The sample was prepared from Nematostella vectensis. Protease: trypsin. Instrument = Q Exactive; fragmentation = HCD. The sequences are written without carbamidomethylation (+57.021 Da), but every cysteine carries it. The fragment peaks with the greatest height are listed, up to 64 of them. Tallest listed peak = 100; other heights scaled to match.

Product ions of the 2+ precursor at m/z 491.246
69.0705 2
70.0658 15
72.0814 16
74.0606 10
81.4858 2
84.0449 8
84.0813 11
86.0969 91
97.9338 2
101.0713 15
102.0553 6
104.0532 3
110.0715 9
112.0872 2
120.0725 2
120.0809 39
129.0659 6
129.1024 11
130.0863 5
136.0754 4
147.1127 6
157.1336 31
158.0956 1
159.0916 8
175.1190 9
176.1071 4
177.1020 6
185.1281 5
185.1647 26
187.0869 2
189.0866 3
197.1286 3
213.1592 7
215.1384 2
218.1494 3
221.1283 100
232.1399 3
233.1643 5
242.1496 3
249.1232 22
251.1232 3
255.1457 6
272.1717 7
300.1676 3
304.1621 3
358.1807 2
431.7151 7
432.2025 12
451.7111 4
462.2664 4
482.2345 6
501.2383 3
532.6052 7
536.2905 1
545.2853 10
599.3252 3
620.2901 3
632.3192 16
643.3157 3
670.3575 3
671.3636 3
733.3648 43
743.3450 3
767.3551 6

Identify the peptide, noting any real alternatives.
TFTSLCPR
Match confidence: almost certain, 99%

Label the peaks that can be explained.
70.0658 imm(P), 74.0606 a(1), 86.0969 imm(L/I), 112.0872 imm(R-17), 120.0809 imm(F), 175.1190 y(1), 189.0866 int TS, 221.1283 a(2), 249.1232 b(2), 255.1457 y(2)-17, 272.1717 y(2), 358.1807 y(6)-18^2, 431.7151 y(7)-18^2, 432.2025 y(3), 482.2345 precursor-18^2, 545.2853 y(4), 632.3192 y(5), 733.3648 y(6)